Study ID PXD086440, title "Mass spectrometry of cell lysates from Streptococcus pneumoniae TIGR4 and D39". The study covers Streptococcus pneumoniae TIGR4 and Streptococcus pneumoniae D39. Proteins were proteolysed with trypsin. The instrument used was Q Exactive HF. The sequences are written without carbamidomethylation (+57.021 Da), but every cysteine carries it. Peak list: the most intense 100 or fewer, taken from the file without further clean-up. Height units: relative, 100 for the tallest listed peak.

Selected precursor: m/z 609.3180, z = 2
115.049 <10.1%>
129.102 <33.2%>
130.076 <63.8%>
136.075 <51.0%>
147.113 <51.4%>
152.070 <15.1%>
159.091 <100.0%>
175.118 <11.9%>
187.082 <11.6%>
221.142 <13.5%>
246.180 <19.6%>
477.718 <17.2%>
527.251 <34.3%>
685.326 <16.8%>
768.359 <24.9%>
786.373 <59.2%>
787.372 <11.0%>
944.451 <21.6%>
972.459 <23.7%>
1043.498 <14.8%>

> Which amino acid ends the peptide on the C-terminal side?
K = lysine.

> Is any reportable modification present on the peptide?
The answer is no.

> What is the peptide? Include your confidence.
RAPSDTGTWVK
P(correct): 0.99

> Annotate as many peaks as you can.
129.10 y1-H2O, 147.11 y1, 159.09 immonium W, 246.18 y2, 477.72 b9-H2O²⁺, 527.25 b5, 685.33 b7, 768.36 b8-H2O, 786.37 b8, 787.37 b8 13C, 944.45 a9, 972.46 b9, 1043.50 y10-H2O

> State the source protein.
Lysozyme (lytC, A0A0H2XFA2, Streptococcus pneumoniae), residues 397 to 407.

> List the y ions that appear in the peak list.
y1 and y2.

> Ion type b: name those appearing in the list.
b5, b7, b8 and b9.